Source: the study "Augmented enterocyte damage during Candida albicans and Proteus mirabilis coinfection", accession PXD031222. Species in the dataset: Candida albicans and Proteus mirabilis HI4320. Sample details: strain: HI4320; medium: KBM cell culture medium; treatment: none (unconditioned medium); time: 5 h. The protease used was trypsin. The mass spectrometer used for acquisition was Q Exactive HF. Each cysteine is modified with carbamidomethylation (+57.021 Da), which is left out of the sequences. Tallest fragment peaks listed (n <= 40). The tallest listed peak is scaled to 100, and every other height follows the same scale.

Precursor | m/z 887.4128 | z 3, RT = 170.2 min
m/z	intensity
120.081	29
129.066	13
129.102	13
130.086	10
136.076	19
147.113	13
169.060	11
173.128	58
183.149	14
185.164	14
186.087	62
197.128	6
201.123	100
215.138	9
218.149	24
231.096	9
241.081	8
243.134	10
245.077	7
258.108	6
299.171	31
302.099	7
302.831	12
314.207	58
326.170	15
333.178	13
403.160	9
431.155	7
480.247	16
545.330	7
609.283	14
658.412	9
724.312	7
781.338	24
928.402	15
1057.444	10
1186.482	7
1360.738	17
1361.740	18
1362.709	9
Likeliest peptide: GQILTEEQYLDALEEFGDEFDAK
How sure: 99%
Modified residues: none | Chemical formula: C118H174N26O44 | Explained intensity: 64% | Bond coverage: 12 of 22 | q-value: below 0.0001 | Source protein: DNA-directed RNA polymerase subunit beta' (rpoC, B4EYU8) | Residues: 157-179 | Precursor neutral mass: 2659.217 Da | Residues the ladder does not order: G1-Q2, L4-L13
Annotated peaks: 120.081 is imm. F, 129.102 is y1-H2O+, 130.086 is y1-NH3+, 136.076 is imm. Y, 147.113 is y1+, 169.060 is b2-NH3+, 186.087 is b2+, 197.128 is internal LT-H2O, 201.123 is y2-NH3+, 215.138 is internal LT, 218.149 is y2+, 231.096 is internal TE, 243.134 is internal LE, 245.077 is internal DE, 258.108 is internal EQ, 299.171 is b3+, 302.099 is internal GDE, 333.178 is y3+, 480.247 is y4+, 609.283 is y5+, 724.312 is y6+, 781.338 is y7+, 928.402 is y8+, 1057.444 is y9+, 1186.482 is y10+
Probably mixed in: TVLVPIDFTELGLLDK/2 at m/z 887.01, with 314.207 is b3+, 545.330 is y5+, 658.412 is y6+, 1360.738 is y12+